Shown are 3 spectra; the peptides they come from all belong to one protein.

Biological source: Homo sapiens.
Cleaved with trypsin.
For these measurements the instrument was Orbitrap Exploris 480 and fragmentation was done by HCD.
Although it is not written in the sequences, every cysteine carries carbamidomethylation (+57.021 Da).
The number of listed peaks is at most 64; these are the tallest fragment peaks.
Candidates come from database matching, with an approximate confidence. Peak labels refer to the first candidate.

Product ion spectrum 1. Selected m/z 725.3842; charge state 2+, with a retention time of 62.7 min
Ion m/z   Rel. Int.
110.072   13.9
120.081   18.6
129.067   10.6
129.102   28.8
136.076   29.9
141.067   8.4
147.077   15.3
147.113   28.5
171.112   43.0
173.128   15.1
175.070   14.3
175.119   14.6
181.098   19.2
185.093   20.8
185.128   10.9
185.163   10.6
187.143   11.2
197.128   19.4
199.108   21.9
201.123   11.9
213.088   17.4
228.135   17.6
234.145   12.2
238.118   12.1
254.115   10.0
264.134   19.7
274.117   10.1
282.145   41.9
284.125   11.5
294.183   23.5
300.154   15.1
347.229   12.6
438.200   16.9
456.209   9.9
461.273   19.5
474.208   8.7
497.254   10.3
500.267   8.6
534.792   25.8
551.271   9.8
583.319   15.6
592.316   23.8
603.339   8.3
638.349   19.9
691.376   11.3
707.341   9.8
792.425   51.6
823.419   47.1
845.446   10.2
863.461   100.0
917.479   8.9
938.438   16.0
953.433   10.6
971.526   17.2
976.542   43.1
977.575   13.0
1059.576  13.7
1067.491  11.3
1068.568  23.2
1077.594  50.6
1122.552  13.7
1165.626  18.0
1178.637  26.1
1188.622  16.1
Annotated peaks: 129.10 (y1-H2O), 147.08 (a2), 147.11 (y1), 175.07 (b2), 234.15 (y2), 254.12 (b3-H2O), 282.15 (internal-PTT-H2O), 300.15 (internal-PTT), 347.23 (y3), 456.21 (b5-H2O), 461.27 (y4), 592.32 (y5), 638.35 (y12^2+), 691.38 (y6), 792.43 (y7), 845.45 (y8-H2O), 863.46 (y8), 976.54 (y9), 1059.58 (y10-H2O), 1077.59 (y10), 1178.64 (y11)
What it could be:
1. SSPTTIATVMNLSK: 99%

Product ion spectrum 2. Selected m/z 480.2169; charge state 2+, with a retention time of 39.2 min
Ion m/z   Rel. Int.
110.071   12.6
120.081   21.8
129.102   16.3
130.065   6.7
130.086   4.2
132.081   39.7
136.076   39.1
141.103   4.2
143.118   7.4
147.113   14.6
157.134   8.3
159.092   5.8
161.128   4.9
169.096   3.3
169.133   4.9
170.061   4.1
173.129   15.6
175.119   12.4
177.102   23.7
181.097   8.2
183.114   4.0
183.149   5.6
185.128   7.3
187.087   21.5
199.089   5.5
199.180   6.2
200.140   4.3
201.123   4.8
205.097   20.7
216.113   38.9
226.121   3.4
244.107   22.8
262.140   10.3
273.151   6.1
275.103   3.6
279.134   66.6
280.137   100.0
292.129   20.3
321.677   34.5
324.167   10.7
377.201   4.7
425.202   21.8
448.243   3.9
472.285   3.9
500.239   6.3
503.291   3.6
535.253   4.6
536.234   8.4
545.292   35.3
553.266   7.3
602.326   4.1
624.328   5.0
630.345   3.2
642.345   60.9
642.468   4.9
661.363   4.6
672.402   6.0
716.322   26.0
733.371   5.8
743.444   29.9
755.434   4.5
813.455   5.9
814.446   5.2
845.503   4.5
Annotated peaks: 129.10 (y1-H2O), 130.09 (y1-NH3), 136.08 (Imm-Y), 147.11 (y1), 159.09 (Imm-W), 216.11 (a2), 244.11 (b2), 262.14 (y2), 425.20 (y3), 535.25 (y4-H2O), 536.23 (y4-NH3), 553.27 (y4), 716.32 (y5)
What it could be:
1. GWYQYDK: 99%

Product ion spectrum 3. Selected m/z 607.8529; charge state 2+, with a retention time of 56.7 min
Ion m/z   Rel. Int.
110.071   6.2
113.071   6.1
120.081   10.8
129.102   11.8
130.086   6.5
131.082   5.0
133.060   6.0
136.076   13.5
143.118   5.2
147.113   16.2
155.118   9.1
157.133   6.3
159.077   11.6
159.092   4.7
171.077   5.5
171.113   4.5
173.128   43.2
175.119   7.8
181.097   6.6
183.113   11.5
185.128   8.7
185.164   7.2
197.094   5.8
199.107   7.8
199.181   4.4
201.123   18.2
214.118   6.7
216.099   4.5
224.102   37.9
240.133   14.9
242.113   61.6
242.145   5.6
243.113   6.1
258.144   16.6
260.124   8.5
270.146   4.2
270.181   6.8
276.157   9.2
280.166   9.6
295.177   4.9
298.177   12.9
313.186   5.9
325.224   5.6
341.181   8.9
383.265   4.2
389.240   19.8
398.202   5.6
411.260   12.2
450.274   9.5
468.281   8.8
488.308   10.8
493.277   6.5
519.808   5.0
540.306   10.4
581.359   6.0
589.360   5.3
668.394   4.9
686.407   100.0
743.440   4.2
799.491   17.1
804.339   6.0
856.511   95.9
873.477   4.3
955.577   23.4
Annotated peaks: 129.10 (y1-H2O), 130.09 (y1-NH3), 131.08 (a2), 143.12 (internal-GL-CO), 147.11 (y1), 159.08 (b2), 171.11 (internal-GL), 173.13 (internal-TV-CO), 181.10 (internal-PT-H2O), 183.11 (internal-TV-H2O), 199.11 (internal-PT), 201.12 (internal-TV), 242.11 (b3-H2O), 258.14 (y2-H2O), 260.12 (b3), 270.18 (internal-VGL), 276.16 (y2), 280.17 (internal-PTV-H2O), 298.18 (internal-PTV), 341.18 (b4-H2O), 389.24 (y3), 398.20 (b5-H2O), 411.26 (internal-LPTV), 488.31 (y4), 519.81 (y10-H2O^2+), 540.31 (internal-PTVLE), 589.36 (y5), 668.39 (y6-H2O), 686.41 (y6), 799.49 (y7), 856.51 (y8), 955.58 (y9)
What it could be:
1. ASTVGLPTVLEK: 99%

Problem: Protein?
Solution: Peroxisomal bifunctional enzyme (EHHADH, Q08426).

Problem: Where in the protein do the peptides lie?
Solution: SSPTTIATVMNLSK (451-464), GWYQYDK (578-584), ASTVGLPTVLEK (667-678).

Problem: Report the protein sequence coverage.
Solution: That is 33 of 723 residues, so 5%.